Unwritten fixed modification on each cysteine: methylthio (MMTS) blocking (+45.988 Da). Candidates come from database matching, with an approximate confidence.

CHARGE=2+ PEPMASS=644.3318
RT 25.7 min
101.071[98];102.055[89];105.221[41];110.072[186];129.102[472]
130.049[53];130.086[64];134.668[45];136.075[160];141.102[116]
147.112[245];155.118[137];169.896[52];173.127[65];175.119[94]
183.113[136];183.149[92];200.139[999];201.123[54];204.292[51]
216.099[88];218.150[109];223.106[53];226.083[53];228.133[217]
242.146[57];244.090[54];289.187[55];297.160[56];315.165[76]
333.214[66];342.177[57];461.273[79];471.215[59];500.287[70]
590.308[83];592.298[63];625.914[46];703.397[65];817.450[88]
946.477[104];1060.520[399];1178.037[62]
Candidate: NINENIEQSVK
Match confidence: 99%
Also possible: -
Molecular formula: C53H90N16O21
Bonds covered: 8 of 10
Precursor neutral mass: 1286.649 Da
Order not fixed by the main ion series: N1-I2, S9-V10
Peak labels:
101.071 → immonium Q
102.055 → immonium E
129.102 → y1-H2O
130.086 → y1-NH3
147.112 → y1
200.139 → a2
216.099 → int. QS
226.083 → int. NE-H2O
228.133 → b2
244.090 → int. NE
315.165 → int. QSV
333.214 → y3
342.177 → b3
461.273 → y4
471.215 → b4
590.308 → y5
703.397 → y6
817.450 → y7
946.477 → y8
1060.520 → y9

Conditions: The sample comes from Diaphorina citri. Enzymatic digestion was performed using trypsin. Data acquired on Q Exactive.